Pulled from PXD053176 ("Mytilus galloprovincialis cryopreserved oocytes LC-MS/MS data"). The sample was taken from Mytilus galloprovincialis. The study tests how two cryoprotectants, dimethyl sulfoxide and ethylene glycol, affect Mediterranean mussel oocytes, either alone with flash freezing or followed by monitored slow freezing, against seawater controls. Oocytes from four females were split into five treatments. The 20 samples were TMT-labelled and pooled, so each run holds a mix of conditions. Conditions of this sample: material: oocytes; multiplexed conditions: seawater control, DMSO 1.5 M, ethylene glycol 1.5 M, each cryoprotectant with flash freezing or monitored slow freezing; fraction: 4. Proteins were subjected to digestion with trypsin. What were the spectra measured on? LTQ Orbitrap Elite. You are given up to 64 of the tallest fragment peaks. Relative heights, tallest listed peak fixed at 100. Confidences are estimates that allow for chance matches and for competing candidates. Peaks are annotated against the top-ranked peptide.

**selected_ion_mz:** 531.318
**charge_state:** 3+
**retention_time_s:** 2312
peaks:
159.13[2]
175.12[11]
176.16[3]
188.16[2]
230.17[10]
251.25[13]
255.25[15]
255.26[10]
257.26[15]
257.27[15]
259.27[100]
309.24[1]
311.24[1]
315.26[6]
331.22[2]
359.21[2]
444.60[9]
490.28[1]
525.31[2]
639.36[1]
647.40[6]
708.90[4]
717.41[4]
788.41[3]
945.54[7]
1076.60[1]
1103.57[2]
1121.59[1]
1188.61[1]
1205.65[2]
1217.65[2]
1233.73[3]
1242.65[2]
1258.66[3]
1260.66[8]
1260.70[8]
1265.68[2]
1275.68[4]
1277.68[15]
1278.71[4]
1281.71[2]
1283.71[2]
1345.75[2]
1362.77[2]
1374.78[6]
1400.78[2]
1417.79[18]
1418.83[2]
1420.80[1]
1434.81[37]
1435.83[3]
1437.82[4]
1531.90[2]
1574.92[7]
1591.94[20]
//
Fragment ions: 175.12 is y1, 647.40 is y3, 1233.73 is y7, 359.21 is b1, 945.54 is b5, 331.22 is a1, 525.31 is parent-H2O³⁺, 1591.94 is parent, 230.17 is intact tag
Likeliest peptide: [TMT6plex]-EGK[TMT6plex]GDK[TMT6plex]DR (good)
Mods: a TMT 6/10/11-plex tag on the N-terminus, a TMT 6/10/11-plex tag on K3 and a TMT 6/10/11-plex tag on K6
Molecular formula: C59[13C]12H121N16[15N]3O21
Calculated mass: 1590.9298 Da
Matched intensity: 15%
Precursor neutral mass: 1590.932 Da